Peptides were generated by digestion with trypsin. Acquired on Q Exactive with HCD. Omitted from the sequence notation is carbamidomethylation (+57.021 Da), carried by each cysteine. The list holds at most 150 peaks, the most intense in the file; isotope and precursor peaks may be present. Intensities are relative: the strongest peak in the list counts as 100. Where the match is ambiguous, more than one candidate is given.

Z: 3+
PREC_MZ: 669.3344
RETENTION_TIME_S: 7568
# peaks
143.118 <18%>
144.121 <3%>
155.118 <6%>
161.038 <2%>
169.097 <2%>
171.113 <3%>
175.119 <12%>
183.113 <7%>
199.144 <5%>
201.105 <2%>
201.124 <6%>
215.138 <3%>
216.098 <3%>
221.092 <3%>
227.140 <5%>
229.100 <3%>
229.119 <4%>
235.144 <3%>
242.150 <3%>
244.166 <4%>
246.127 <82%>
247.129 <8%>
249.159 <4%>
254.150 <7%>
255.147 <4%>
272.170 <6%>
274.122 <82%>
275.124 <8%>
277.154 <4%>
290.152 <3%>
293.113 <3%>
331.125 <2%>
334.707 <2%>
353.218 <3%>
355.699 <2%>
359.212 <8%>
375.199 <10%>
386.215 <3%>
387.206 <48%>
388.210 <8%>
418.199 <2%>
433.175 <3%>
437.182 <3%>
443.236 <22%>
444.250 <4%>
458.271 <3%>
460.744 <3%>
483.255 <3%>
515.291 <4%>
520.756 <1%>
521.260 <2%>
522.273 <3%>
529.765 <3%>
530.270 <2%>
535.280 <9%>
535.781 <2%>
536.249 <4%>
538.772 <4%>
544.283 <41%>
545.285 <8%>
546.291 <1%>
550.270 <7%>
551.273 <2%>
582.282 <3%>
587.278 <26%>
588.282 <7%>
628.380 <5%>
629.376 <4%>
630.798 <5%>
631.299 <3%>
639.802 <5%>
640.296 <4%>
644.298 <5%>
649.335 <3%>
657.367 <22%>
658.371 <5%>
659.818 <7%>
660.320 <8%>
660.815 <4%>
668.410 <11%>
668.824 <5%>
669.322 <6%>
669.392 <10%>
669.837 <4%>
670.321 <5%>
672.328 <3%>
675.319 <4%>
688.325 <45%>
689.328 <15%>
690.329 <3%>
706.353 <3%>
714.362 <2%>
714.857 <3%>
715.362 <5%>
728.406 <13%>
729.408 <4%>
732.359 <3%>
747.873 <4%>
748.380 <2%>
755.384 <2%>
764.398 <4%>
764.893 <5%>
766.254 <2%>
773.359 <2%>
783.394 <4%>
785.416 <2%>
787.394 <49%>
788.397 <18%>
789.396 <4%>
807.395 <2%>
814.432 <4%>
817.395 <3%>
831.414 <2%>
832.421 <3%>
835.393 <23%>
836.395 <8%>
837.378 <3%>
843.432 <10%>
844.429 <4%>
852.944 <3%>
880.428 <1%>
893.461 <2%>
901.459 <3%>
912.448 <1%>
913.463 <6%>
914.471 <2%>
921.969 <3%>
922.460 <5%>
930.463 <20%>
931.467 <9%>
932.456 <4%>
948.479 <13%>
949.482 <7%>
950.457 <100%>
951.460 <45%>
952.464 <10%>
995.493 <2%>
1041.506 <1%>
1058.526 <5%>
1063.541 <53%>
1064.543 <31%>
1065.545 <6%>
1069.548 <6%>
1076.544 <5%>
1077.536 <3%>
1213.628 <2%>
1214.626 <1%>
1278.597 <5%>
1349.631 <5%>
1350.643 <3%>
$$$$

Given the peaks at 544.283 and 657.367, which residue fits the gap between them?
Peak-to-peak difference 113.084; matches leucine or isoleucine (L/I), residue mass 113.084.

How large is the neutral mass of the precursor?
In daltons, 2004.981, from (m/z − 1.00728) × 3.

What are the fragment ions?
y(1) +R 175.119, y(2) +P 272.170, y(3) +N 386.215, y(4) +G 443.236, y(5) +T 544.283, y(6) +L 657.367, y(7) +A 728.406, y(8) +D 843.432, y(9) +S 930.463, y(10) +Q 1058.526, y(10)^2 529.765, y(14)^2 785.416, y(16)^2 +TD 893.461, y(17)^2 +G 921.969, b(2) +YG 221.092, b(6) 706.353, b(7) +E 835.393, b(7)^2 418.199, b(8) +I 948.479, b(9) +Q 1076.544, b(9)^2 538.772, b(10)^2 +S 582.282, b(11) +D 1278.597, b(11)^2 639.802, b(12) +A 1349.631, b(12)^2 675.319, y(2)-NH3 255.147, y(7)-H2O^2 355.699, y(9)-H2O 912.448, y(10)-H2O^2 520.756, y(17)-NH3^2 913.463, b(11)-H2O^2 630.798, a(7) 807.395, int. QSD 331.125, y(10)^2 iso1 530.270, y(5) iso1 545.285, y(5) iso2 546.291, b(11)-H2O^2 iso1 631.299, y(6) iso1 658.371, y(7) iso1 729.408, b(7) iso1 836.395, y(8) iso1 844.429, y(9) iso1 931.467, b(8) iso1 949.482, b(12) iso1 1350.643

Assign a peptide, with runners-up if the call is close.
1. YGTDRLEIQSDALTGNPR: very high